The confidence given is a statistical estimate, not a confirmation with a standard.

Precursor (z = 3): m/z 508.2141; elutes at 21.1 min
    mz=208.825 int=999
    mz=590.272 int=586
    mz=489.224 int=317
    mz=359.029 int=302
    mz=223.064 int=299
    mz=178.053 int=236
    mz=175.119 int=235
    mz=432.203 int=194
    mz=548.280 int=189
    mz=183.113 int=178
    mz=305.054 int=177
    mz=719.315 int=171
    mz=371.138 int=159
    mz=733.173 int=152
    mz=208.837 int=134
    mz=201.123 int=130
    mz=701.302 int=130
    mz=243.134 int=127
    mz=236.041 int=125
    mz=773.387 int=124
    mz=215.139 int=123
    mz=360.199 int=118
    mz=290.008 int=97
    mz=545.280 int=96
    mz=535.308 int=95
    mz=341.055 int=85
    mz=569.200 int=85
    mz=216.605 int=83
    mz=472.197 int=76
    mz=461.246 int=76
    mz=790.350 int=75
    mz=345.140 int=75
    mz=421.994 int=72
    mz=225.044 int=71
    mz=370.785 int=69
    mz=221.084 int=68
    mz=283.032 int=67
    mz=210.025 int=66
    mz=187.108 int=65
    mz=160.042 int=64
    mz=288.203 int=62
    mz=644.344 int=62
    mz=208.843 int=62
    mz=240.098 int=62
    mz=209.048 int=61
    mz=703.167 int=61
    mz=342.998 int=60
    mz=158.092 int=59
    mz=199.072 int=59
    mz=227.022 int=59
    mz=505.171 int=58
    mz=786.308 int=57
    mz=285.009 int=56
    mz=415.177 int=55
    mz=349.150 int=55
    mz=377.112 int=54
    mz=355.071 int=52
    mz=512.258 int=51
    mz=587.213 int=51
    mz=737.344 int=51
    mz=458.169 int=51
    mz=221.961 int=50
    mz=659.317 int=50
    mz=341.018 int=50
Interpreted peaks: 590.272: y5 | 489.224: y4 | 175.119: y1 | 432.203: y3 | 719.315: y6 | 371.138: b3-18 | 201.123: a2 | 701.302: y6-18 | 216.605: y3^2 | 472.197: y4-17 | 790.350: y7 | 345.140: int(SEQ) | 158.092: y1-17 | 505.171: int(C(cam)SEQ) | 786.308: b7-18 | 415.177: y3-17 | 377.112: int(C(cam)SE) | 587.213: b5-18 | 458.169: b4-18
Peptide: EVC(cam)SEQAETGPC(cam)R (confidence 99%)
Mods: carbamidomethylation on C3 and carbamidomethylation on C12; Precursor mass error: +1.1 ppm; Intensity explained: 33%; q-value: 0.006; Protein match: Amyloid-beta precursor protein (App, P12023); Residues: 289-301; Observed mass: 1521.620 Da

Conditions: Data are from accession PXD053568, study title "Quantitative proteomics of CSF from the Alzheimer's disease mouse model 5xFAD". Sampled organism(s): Mus musculus. Conditions of this sample: material: cerebrospinal fluid. Proteolysis was carried out with trypsin. Data were collected with HCD fragmentation on Q Exactive HF.